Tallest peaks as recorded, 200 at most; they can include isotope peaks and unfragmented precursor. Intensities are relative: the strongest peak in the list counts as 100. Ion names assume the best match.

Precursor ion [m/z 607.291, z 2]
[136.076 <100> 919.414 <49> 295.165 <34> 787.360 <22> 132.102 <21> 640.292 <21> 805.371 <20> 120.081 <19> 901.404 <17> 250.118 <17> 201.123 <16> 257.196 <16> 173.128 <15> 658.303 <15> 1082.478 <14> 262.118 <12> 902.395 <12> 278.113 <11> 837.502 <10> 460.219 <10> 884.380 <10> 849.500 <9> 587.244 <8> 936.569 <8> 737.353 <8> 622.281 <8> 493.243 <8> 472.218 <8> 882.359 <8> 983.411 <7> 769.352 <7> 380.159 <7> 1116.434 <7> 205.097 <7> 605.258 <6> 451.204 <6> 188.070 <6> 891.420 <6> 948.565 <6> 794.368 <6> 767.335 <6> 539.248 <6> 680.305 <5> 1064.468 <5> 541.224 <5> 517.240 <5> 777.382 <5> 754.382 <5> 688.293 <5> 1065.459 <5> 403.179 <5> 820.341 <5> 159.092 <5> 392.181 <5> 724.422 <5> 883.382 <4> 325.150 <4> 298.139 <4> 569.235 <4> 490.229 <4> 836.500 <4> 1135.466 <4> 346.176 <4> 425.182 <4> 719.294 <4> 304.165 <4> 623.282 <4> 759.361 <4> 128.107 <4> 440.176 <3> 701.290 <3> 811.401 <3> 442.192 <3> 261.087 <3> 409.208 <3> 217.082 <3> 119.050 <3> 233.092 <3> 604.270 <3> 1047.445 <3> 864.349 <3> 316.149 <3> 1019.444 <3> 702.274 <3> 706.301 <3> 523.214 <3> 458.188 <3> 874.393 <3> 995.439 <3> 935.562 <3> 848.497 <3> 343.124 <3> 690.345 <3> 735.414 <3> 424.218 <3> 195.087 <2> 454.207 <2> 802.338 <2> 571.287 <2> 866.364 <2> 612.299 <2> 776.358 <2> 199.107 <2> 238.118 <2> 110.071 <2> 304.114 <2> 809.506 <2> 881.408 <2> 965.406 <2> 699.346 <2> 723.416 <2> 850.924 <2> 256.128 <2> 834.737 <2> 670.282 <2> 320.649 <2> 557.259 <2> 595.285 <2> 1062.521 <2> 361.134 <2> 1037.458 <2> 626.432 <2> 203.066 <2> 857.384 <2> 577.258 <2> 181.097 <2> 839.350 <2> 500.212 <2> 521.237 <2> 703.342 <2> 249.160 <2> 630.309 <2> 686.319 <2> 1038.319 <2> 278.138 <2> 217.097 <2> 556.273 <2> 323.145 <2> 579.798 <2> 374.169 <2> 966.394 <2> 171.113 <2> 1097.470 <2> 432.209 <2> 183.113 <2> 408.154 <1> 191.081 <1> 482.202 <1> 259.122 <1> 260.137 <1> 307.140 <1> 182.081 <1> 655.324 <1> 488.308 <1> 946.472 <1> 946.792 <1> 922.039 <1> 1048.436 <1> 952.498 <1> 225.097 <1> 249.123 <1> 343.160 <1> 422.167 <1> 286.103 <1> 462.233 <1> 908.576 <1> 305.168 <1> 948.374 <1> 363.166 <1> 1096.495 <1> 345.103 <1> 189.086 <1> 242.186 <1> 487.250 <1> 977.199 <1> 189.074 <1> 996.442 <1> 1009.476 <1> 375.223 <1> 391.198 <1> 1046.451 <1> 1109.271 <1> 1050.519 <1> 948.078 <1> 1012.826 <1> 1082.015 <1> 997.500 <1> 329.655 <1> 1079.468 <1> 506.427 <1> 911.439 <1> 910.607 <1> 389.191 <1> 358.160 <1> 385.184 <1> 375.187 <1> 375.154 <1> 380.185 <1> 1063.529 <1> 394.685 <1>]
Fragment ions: 132.102 (y1), 295.165 (y2), 409.208 (y3), 556.273 (y4), 754.382 (y6), 811.401 (y7), 201.123 (b2), 316.149 (b3), 403.179 (b4), 557.259 (b6), 658.303 (b7), 805.371 (b8), 919.414 (b9), 1082.478 (b10), 391.198 (y3-H2O), 392.181 (y3-NH3), 737.353 (y6-NH3), 794.368 (y7-NH3), 881.408 (y8-NH3), 995.439 (y9-H2O), 1096.495 (y10-H2O), 1097.470 (y10-NH3), 183.113 (b2-H2O), 298.139 (b3-H2O), 442.192 (b5-H2O), 539.248 (b6-H2O), 640.292 (b7-H2O), 787.360 (b8-H2O), 901.404 (b9-H2O), 902.395 (b9-NH3), 1064.468 (b10-H2O), 173.128 (a2), 375.187 (a4), 630.309 (a7), 777.382 (a8), 891.420 (a9), 171.113 (PT-CO internal), 181.097 (PT-H2O internal), 189.086 (TD-CO internal), 199.107 (PT internal), 203.066 (DS internal), 217.082 (TD internal), 238.118 (GPT-H2O internal), 249.123 (TF internal), 250.118 (NY-CO internal), 256.128 (GPT internal), 262.118 (FN internal), 278.113 (NY internal), 286.103 (TDS-H2O internal), 304.114 (TDS internal), 343.160 (SGPT internal), 346.176 (PTF internal), 361.134 (TDSG internal), 363.166 (TFN internal), 425.182 (FNY internal), 460.219 (PTFN internal), 623.282 (PTFNY internal), 120.081 (immonium F), 136.076 (immonium Y), 996.442 (y9-H2O M+1)
Proposed sequence: VTDSGPTFNYL
Assignment confidence: very strong, 99%
PTMs: none | Calculated monoisotopic mass: 1212.5663 Da | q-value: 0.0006 | Measured neutral mass: 1212.567 Da | Stretches of unproven order: V1-T2

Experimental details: The sample derives from Homo sapiens. Undigested sample; no protease applied. Source instrument: Orbitrap Fusion Lumos.